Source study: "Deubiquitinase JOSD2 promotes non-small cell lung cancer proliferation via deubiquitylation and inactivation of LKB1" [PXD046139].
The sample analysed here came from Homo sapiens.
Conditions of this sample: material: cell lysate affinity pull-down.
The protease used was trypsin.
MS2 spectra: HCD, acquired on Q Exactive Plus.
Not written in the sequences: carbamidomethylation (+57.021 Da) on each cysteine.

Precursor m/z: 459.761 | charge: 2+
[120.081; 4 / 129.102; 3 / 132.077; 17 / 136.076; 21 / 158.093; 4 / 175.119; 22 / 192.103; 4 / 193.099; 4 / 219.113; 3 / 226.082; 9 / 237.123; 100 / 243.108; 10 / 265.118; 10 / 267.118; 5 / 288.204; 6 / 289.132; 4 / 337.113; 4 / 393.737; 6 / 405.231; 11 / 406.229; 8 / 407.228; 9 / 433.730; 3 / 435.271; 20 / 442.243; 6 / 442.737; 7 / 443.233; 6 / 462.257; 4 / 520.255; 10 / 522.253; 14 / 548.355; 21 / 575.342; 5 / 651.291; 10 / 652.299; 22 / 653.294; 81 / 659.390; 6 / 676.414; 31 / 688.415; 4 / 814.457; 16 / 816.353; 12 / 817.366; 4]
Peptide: NQQIFLR
ID confidence: confident, 99%
Modified residues: none
Theoretical neutral mass: 917.5083 Da
Share of listed intensity explained: 24%
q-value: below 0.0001
From protein: Growth factor receptor-bound protein 2 (GRB2, P62993)
Protein positions: 143-149
Taxon: Homo sapiens
Measured neutral mass: 917.507 Da
Stretches of unproven order: N1-Q2
Fragment ions:
y1	175.119
y2	288.204
y3	435.271
y4	548.355
y5	676.414
b2	243.108
y1-NH3	158.093
y5-NH3	659.390
b2-NH3	226.082
imm(F)	120.081